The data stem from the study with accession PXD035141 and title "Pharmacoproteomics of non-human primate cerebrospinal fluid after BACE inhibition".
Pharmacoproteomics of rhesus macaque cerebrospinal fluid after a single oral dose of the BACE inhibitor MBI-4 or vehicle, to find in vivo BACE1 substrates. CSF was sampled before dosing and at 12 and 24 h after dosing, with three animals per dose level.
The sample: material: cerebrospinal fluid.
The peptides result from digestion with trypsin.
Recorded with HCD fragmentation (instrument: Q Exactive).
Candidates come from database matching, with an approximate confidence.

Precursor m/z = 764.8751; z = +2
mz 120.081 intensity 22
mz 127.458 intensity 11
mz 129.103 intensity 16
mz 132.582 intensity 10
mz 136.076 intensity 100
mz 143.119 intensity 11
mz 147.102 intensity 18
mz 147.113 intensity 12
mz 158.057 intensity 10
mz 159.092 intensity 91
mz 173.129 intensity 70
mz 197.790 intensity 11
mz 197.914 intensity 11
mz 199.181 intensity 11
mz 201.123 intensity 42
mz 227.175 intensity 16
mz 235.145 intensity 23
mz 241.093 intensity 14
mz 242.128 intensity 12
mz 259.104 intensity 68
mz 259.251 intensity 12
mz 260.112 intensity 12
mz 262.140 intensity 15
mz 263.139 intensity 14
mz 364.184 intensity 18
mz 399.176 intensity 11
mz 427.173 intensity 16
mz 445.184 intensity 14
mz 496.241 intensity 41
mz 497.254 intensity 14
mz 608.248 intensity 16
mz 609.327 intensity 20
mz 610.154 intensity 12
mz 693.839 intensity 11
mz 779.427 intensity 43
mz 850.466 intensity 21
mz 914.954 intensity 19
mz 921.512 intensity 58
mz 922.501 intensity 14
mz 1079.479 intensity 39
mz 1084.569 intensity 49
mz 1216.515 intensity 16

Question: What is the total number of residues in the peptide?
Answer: The peptide has 13 residues.

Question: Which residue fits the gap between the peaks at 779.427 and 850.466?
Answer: The two peaks differ by 71.039; this matches alanine (A), residue mass 71.037.

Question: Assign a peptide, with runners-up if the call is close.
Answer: {"[+43.0058]-NTWYAAGILSFDK": "highly likely"}

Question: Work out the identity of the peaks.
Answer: [(120.081, "immonium F"), (129.103, "y1-H2O"), (136.076, "immonium Y"), (147.113, "y1"), (158.057, "b1"), (159.092, "immonium W"), (173.129, "internal LS-CO"), (199.181, "internal IL-CO"), (201.123, "internal LS"), (227.175, "internal IL"), (241.093, "b2-H2O"), (259.104, "b2"), (262.140, "y2"), (427.173, "b3-H2O"), (445.184, "b3"), (496.241, "y4"), (608.248, "b4"), (609.327, "y5"), (779.427, "y7"), (850.466, "y8"), (921.512, "y9"), (1084.569, "y10")]

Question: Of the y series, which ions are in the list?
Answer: y1, y2, y4, y5, y7, y8, y9 and y10.

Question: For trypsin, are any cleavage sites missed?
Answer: Missed sites: 0.